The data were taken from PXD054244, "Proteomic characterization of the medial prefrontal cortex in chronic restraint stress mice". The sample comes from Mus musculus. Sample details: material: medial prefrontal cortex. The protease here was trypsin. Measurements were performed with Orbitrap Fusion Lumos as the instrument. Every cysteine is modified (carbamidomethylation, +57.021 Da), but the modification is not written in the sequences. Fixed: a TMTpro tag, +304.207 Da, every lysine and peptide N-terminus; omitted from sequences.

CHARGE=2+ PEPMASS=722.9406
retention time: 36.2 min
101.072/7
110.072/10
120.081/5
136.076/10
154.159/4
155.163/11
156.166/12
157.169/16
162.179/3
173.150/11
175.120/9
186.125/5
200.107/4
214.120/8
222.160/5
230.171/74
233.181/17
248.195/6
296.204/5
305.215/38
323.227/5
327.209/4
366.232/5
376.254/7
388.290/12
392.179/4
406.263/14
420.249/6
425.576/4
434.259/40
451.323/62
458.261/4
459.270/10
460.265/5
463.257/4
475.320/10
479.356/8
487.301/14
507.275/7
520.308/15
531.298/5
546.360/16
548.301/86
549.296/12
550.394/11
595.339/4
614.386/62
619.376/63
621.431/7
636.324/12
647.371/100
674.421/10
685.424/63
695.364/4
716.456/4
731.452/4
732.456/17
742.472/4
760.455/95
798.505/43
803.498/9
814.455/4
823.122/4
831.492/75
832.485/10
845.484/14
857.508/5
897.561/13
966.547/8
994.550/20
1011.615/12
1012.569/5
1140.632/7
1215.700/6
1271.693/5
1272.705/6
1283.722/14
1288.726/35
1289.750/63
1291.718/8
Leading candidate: ENVLAYK
Certainty: 99%
Elemental formula: C54[13C]14H111N11[15N]4O18 | Calculated mass: 1443.8583 Da | Explained intensity: 58% | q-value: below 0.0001 | Source protein: Ubiquitin carboxyl-terminal hydrolase 46 (Usp46, P62069) | Position in protein: 61-67 | Residues whose order the peaks leave open: none
Peak identities: 451.323 (y1); 614.386 (y2); 685.424 (y3); 798.505 (y4); 1011.615 (y6); 434.259 (b1); 548.301 (b2); 647.371 (b3); 760.455 (b4); 831.492 (b5); 994.550 (b6); 814.455 (b5-NH3); 406.263 (a1); 520.308 (a2); 619.376 (a3); 732.456 (a4); 803.498 (a5); 186.125 (internal NV-CO); 214.120 (internal NV); 136.076 (imm Y); 305.215 (intact tag)